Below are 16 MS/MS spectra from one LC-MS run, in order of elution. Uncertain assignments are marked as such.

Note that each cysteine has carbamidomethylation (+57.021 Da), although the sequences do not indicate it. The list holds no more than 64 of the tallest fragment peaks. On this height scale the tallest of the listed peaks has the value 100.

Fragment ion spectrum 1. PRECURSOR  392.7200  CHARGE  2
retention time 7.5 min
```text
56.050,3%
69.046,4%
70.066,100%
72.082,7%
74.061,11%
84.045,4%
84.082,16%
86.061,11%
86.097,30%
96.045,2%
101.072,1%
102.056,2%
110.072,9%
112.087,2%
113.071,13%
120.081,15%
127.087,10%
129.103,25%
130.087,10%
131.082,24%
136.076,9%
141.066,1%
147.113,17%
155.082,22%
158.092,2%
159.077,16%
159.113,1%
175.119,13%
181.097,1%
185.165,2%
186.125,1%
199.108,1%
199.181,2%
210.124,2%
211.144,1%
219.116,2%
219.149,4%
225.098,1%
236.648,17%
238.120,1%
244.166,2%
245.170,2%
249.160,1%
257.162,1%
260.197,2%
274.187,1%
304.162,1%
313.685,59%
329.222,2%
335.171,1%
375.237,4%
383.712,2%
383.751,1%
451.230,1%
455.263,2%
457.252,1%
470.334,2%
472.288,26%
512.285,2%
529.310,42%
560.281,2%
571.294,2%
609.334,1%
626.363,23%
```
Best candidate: GTPGPTVR
Confidence in the match: 0.99
PTMs: none
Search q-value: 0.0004
Observed mass: 783.425 Da
Fragment annotation:
ion	m/z
y1	175.119
y2	274.187
y3	375.237
y4	472.288
y4++	236.648
y5	529.310
y6	626.363
y6++	313.685
b2	159.077
y1-NH3	158.092
y2-NH3	257.162
y4-NH3	455.263
y5-NH3	512.285
y6-NH3	609.334
b2-H2O	141.066
b3-H2O	238.120
a2	131.082
p-H2O++	383.712
PG-CO internal	127.087
PG internal	155.082
TP-H2O internal	181.097
TP internal	199.108
immonium P	70.066
immonium V	72.082
immonium T	74.061
immonium R-NH3	112.087

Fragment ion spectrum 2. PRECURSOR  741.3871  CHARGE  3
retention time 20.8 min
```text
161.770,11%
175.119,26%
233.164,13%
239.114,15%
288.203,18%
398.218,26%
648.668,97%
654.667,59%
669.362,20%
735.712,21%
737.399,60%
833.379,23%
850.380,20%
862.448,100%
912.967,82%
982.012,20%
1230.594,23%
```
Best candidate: LFHTSYHSQAVHIRPICR
Confidence in the match: 0.60
Other contenders: another sequence or form [0.40]
Observed mass: 2221.139 Da
Fragment annotation:
ion	m/z
y1	175.119
y12++	737.399
y14++	862.448
y15++	912.967
y16+++	654.667
b3	398.218
a2	233.164
p-NH3+++	735.712
HT internal	239.114

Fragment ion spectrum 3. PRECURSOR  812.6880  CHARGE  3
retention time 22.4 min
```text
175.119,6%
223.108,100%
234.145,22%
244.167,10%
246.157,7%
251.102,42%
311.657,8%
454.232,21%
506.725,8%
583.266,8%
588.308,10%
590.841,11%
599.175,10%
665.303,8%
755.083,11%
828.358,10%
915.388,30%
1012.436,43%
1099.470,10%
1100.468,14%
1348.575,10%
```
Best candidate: SYIGSNHSSLGSM(+15.99)SPSNMEGYSK
Confidence in the match: 0.90
PTMs: oxidation on M13
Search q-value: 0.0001
Observed mass: 2435.042 Da
Fragment annotation:
ion	m/z
y2	234.145
y4	454.232
y5	583.266
y7	828.358
y8	915.388
y9	1012.436
y9++	506.725
y10	1099.470
b2	251.102
a2	223.108
y10 13C	1100.468

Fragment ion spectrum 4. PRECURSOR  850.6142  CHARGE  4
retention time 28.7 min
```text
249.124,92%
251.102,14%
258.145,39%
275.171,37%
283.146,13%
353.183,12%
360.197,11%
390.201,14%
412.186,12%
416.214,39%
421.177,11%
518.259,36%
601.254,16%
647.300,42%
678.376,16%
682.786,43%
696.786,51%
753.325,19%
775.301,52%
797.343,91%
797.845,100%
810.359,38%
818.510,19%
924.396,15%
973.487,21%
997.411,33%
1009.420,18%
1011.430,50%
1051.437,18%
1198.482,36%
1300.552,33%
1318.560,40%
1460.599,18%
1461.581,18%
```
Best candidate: TFYSCTTEGRQDGHLWCSTTSNYEQDQK
Confidence in the match: 0.90
PTMs: only the fixed ones
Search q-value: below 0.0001
Observed mass: 3398.428 Da
Fragment annotation:
ion	m/z
y2	275.171
y3	390.201
y4	518.259
y5	647.300
y6	810.359
y7	924.396
y8	1011.430
y11	1300.552
y12	1460.599
b2	249.124
b3	412.186
y2-NH3	258.145

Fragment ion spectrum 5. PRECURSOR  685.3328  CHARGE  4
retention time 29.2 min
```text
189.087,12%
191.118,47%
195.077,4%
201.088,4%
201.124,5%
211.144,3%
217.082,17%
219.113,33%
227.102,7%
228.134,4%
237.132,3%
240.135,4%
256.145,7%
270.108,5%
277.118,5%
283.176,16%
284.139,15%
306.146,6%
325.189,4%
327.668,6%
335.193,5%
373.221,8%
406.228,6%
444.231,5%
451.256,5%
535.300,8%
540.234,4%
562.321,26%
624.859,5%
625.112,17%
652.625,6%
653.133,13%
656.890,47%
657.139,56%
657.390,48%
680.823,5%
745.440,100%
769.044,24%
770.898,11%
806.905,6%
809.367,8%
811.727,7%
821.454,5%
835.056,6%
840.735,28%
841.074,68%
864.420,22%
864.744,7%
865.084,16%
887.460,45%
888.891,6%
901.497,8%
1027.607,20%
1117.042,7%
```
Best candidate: FASEAEDKVREECCPGKPLNVFR
Confidence in the match: 0.90
PTMs: only the fixed ones
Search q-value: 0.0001
Observed mass: 2737.302 Da
Fragment annotation:
ion	m/z
y4	535.300
y6	745.440
y6++	373.221
y9	1027.607
y18++	1117.042
y20+++	811.727
y21+++	840.735
y22+++	864.420
b2	219.113
b3	306.146
a2	191.118
p-H2O++++	680.823
PGK internal	283.176
PLN internal	325.189
y21+++ 13C	841.074

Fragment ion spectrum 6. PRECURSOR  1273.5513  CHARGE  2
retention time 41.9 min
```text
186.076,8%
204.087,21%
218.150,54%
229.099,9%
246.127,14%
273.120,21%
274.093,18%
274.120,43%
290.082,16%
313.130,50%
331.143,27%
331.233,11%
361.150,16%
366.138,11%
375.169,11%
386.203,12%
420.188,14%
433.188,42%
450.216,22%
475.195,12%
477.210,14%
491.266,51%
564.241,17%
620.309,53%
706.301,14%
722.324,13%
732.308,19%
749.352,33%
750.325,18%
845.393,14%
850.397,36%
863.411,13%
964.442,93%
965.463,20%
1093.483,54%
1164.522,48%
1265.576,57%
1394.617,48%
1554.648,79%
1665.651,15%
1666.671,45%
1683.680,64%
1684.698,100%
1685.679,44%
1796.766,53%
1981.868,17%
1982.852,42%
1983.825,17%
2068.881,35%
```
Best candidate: WSGFSGGAIECETAENTEECIAK
Confidence in the match: 0.99
PTMs: only the fixed ones
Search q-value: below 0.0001
Observed mass: 2545.088 Da
Fragment annotation:
ion	m/z
y2	218.150
y3	331.233
y4	491.266
y5	620.309
y6	749.352
y7	850.397
y8	964.442
y9	1093.483
y10	1164.522
y11	1265.576
y12	1394.617
y13	1554.648
y14	1683.680
y15	1796.766
y18	1981.868
y19	2068.881
b2	274.120
b3	331.143
b8	750.325
b9	863.411
y14-NH3	1666.671
b3-H2O	313.130
b8-H2O	732.308
b9-H2O	845.393
a2	246.127
a8	722.324
SGGA internal	273.120
EC internal	290.082

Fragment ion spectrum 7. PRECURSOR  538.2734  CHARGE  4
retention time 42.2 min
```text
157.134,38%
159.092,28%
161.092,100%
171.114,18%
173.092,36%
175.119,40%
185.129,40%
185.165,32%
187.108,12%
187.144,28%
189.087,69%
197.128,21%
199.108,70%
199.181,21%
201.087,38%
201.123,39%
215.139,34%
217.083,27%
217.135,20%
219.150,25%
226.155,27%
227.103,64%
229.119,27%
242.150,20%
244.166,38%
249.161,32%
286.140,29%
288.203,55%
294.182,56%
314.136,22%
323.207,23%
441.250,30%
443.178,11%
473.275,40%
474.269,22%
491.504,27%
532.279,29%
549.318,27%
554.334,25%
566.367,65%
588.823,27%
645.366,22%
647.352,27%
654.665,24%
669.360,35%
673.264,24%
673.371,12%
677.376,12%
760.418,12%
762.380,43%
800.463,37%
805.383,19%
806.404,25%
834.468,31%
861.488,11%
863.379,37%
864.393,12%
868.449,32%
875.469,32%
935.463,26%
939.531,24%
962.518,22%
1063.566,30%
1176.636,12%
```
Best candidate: TSPESETELIKEHDLFFK
Confidence in the match: 0.99
PTMs: none
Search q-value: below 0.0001
Observed mass: 2149.064 Da
Fragment annotation:
ion	m/z
y2	294.182
y3	441.250
y4	554.334
y5	669.360
y7	935.463
y8	1063.566
y8++	532.279
y9	1176.636
y9++	588.823
y10++	645.366
y12++	760.418
y14++	868.449
y16+++	654.665
b2	189.087
b3	286.140
a2	161.092
SPE internal	314.136
PESE internal	443.178
PESETE internal	673.264

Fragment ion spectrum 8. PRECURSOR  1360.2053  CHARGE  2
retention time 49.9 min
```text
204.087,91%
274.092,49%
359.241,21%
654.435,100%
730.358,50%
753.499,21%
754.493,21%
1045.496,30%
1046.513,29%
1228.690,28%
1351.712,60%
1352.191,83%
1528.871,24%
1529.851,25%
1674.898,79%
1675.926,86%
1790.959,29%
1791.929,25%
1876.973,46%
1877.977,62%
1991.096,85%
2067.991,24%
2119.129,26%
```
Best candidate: KTFSHELSDFGLESTTGEVPVVAIR
Confidence in the match: 0.90
PTMs: none
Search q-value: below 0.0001
Observed mass: 2718.396 Da
Fragment annotation:
ion	m/z
y3	359.241
y6	654.435
y7	753.499
y12	1228.690
y16	1674.898
y18	1876.973
y20	2119.129
b6	730.358
b9	1045.496
p-NH3++	1351.712
y18 13C	1877.977

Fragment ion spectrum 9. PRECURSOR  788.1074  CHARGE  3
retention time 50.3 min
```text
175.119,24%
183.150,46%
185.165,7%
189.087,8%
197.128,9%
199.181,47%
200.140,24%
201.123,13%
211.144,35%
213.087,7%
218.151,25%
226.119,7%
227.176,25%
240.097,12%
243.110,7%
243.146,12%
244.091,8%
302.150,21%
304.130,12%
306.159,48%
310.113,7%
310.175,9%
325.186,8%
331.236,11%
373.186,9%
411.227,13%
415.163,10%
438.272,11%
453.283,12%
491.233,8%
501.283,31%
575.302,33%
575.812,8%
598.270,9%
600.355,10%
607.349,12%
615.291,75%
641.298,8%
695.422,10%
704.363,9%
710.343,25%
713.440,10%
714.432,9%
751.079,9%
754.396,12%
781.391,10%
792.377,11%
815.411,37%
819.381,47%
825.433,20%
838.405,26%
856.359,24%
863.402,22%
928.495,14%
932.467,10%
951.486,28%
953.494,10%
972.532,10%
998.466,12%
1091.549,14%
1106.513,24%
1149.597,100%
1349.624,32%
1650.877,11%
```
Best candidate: LPLNKFPGFAKPGMEQYLLAK
Confidence in the match: 0.90
PTMs: none
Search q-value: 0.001
Observed mass: 2361.300 Da
Fragment annotation:
ion	m/z
y2	218.151
y3	331.236
y10	1149.597
y10++	575.302
y15++	825.433
b2	211.144
b4	438.272
b6	713.440
b11++	607.349
y2-H2O	200.140
y2-NH3	201.123
b6-H2O	695.422
b17-NH3++	951.486
a2	183.150
FPG internal	302.150
PLN internal	325.186
PGFA internal	373.186
PGME internal	415.163
PLNK internal	453.283
PGFAK internal	501.283
PLNKF internal	600.355

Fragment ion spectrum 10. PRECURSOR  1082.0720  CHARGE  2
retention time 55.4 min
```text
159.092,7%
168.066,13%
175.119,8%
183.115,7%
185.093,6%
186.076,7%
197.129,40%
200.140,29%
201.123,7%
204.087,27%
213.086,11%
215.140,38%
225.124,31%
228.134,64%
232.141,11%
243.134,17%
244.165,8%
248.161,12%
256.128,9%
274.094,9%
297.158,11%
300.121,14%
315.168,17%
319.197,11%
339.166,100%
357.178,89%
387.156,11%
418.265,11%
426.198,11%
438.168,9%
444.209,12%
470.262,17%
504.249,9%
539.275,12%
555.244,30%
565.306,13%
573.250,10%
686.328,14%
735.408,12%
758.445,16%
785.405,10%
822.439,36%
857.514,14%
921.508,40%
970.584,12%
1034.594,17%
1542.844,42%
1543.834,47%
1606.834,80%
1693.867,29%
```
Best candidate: EINLSPDSSSVIVSGLM(+15.99)VATK
Confidence in the match: 0.99
PTMs: oxidation on M17
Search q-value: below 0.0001
Observed mass: 2162.129 Da
Fragment annotation:
ion	m/z
y2	248.161
y3	319.197
y4	418.265
y5	565.306
y7	735.408
y8	822.439
y9	921.508
y10	1034.594
y16	1606.834
y17	1693.867
b2	243.134
b3	357.178
b4	470.262
y8-CH4SO	758.445
y9-CH4SO	857.514
y16-CH4SO	1542.844
b2-H2O	225.124
b3-H2O	339.166
a2	215.140
SP internal	185.093
IN-CO internal	200.140
LS internal	201.123
PD internal	213.086
IN internal	228.134
NLS-H2O internal	297.158
SPD internal	300.121
NLS internal	315.168
PDSSSV internal	573.250
y16-CH4SO 13C	1543.834

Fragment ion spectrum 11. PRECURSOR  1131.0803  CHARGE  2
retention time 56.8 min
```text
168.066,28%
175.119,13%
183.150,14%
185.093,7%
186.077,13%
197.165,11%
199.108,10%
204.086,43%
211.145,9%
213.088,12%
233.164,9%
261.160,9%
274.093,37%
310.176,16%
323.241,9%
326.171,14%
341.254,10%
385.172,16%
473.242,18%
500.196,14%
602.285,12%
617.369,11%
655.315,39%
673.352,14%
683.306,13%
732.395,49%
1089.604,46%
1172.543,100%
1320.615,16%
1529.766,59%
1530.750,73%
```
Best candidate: KVLFEDPLFPATDDSLYYK
Confidence in the match: 0.90
PTMs: none
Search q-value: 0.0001
Observed mass: 2260.146 Da
Fragment annotation:
ion	m/z
y2	310.176
y3	473.242
y5	673.352
y10	1172.543
y13	1529.766
b3	341.254
b5	617.369
b6	732.395
b9	1089.604
b2-NH3	211.145
b3-H2O	323.241
DP-CO internal	185.093
DP internal	213.088
LF-CO internal	233.164
LF internal	261.160
DPL internal	326.171
PATD internal	385.172

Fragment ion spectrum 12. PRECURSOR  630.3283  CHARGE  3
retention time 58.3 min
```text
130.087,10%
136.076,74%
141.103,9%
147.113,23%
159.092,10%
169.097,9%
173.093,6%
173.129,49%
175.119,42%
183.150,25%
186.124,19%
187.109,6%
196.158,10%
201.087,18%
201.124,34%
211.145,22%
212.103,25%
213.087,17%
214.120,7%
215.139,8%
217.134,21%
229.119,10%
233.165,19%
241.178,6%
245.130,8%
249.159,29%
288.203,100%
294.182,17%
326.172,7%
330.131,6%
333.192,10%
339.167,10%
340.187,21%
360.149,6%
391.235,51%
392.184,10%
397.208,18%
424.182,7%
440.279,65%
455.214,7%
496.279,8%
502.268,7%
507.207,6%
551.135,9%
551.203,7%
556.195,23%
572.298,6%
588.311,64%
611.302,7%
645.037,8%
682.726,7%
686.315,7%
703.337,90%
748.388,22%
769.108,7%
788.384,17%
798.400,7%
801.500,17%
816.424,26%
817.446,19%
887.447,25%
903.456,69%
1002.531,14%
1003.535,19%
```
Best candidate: LYDPLEGVVSIDGQDIR
Confidence in the match: 0.99
PTMs: none
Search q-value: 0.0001
Observed mass: 1887.963 Da
Fragment annotation:
ion	m/z
y1	175.119
y2	288.203
y5	588.311
y6	703.337
y7	816.424
y8	903.456
y9	1002.531
b3	392.184
b7	788.384
b8	887.447
y6-NH3	686.315
a2	249.159
VS-H2O internal	169.097
SI-CO internal	173.129
PL-CO internal	183.150
VS internal	187.109
SI internal	201.124
PL internal	211.145
DP internal	213.087
ID internal	229.119
DPL internal	326.172
PLE internal	340.187
PLEG internal	397.208
DPLE internal	455.214
PLEGV internal	496.279
immonium Y	136.076

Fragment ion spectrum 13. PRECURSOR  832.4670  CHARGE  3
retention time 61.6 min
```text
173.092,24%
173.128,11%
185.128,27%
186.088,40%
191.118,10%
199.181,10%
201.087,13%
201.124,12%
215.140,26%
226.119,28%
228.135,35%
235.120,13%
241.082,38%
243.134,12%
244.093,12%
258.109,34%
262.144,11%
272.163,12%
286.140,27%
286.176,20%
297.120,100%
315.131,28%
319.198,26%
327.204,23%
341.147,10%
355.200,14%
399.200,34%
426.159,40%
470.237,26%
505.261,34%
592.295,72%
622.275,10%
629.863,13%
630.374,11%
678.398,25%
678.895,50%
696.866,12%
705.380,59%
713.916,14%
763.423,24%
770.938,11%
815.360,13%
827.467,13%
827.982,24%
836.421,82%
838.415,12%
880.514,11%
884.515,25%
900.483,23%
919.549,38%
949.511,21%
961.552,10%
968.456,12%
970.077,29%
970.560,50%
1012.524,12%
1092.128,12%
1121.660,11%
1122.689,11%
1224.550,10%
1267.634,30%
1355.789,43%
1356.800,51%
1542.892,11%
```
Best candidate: EGQELTALLNAPHIQALLLAHDK
Confidence in the match: 0.99
PTMs: none
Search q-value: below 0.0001
Observed mass: 2494.379 Da
Fragment annotation:
ion	m/z
y2	262.144
y3	399.200
y4	470.237
y8	880.514
y10	1121.660
y11++	629.863
y12	1355.789
y12++	678.398
y13++	713.916
y14++	770.938
y15++	827.467
y17++	919.549
y18++	970.077
b3	315.131
b17++	900.483
y18-NH3++	961.552
b3-H2O	297.120
b4-H2O	426.159
LTA internal	286.176
y12 13C	1356.800

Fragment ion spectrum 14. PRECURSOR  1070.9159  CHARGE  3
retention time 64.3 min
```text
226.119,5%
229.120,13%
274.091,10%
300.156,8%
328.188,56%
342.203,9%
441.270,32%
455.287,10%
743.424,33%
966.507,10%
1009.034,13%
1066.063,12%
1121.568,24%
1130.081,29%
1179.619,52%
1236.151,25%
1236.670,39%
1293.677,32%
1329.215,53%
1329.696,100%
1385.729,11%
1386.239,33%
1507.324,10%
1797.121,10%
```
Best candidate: VVELLADIVQNSSLEDSQIEKERDVILR
Confidence in the match: 0.90
PTMs: none
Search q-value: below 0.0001
Observed mass: 3209.726 Da
Fragment annotation:
ion	m/z
y12++	743.424
y17++	1009.034
y18++	1066.063
y19++	1130.081
y20++	1179.619
y21++	1236.151
y22++	1293.677
y23++	1329.215
y24++	1385.729
b3	328.188
b4	441.270
y19-NH3++	1121.568
VE internal	229.120
LAD internal	300.156
VEL internal	342.203
VELL internal	455.287
y24++ 13C	1386.239

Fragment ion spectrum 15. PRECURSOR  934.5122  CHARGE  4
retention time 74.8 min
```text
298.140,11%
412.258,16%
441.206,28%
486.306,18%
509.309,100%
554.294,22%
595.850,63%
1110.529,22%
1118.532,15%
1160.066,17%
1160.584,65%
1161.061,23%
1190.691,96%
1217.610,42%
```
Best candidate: GKDVNEVFDLLSDMHGTLTFVLIPSQQIKPPPAK
Confidence in the match: 0.60
Other contenders: another sequence or form [0.40]
Observed mass: 3734.020 Da
Fragment annotation:
ion	m/z
y4	412.258
y5	509.309
y11	1190.691
y11++	595.850
b20++	1110.529
b21++	1160.066
PSQQI internal	554.294

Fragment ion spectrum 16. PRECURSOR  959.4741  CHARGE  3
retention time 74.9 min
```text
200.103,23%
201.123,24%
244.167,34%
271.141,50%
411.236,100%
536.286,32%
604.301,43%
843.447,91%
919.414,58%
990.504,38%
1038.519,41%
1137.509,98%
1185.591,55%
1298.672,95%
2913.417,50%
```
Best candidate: KEEETLLFYSLSEAVAFAEDSQNQK
Confidence in the match: 0.60
Other contenders: another sequence or form [0.40]
Observed mass: 2875.400 Da
Fragment annotation:
ion	m/z
y5	604.301
y8	919.414
y10	1137.509
b7	843.447
b8	990.504

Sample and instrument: The sample is from Mus musculus. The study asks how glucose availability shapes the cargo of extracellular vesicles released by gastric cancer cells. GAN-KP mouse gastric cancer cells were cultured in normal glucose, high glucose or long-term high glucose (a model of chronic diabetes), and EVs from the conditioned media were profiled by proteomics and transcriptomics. Conditions of this sample: strain: GAN-KP gastric cancer cells; material: extracellular vesicles from conditioned medium. Peptides were generated by digestion with trypsin. Run on Q Exactive.